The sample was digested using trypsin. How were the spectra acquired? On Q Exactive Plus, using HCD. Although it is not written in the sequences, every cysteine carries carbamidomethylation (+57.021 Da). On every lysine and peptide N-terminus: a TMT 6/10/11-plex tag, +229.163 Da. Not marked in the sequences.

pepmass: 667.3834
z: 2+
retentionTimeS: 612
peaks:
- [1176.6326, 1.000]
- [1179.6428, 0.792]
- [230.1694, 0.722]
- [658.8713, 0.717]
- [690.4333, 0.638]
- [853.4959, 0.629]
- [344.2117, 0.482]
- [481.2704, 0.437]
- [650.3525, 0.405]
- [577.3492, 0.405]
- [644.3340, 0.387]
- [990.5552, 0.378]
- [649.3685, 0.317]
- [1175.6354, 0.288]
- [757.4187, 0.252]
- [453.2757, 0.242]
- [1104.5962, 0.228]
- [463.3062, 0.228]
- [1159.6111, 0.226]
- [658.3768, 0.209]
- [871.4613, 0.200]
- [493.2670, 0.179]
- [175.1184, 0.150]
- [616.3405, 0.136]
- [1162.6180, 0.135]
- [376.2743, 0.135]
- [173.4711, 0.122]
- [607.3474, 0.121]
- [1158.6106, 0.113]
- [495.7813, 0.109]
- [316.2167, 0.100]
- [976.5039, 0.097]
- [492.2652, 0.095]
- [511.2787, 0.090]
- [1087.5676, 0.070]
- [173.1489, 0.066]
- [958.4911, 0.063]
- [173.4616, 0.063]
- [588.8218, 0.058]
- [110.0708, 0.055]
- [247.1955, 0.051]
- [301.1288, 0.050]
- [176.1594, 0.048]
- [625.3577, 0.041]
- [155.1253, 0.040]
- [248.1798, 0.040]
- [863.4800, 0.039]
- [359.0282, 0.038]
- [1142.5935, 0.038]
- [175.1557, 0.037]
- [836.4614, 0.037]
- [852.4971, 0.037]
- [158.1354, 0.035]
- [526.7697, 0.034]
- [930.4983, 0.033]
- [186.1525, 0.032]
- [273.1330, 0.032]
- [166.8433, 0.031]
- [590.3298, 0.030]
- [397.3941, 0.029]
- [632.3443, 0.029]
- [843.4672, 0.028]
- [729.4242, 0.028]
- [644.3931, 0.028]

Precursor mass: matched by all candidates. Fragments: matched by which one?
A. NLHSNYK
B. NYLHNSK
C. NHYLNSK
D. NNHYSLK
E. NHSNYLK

Candidate C. Tally of matched b and y ions: 5 for A, 9 for B, 13 for C, 5 for D and 7 for E.

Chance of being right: 99%
Matched peaks: 110.0708 -> imm H, 230.1694 -> tag ion, 273.1330 -> int(HY-CO), 301.1288 -> int(HY), 316.2167 -> a1, 344.2117 -> b1, 376.2743 -> y1, 453.2757 -> a2, 463.3062 -> y2, 481.2704 -> b2, 495.7813 -> y6++, 577.3492 -> y3, 616.3405 -> a3, 644.3340 -> b3, 658.3768 -> prec-H2O++, 658.8713 -> prec-NH3++, 690.4333 -> y4, 729.4242 -> a4, 757.4187 -> b4, 836.4614 -> y5-NH3, 843.4672 -> a5, 853.4959 -> y5, 871.4613 -> b5, 930.4983 -> a6, 958.4911 -> b6, 990.5552 -> y6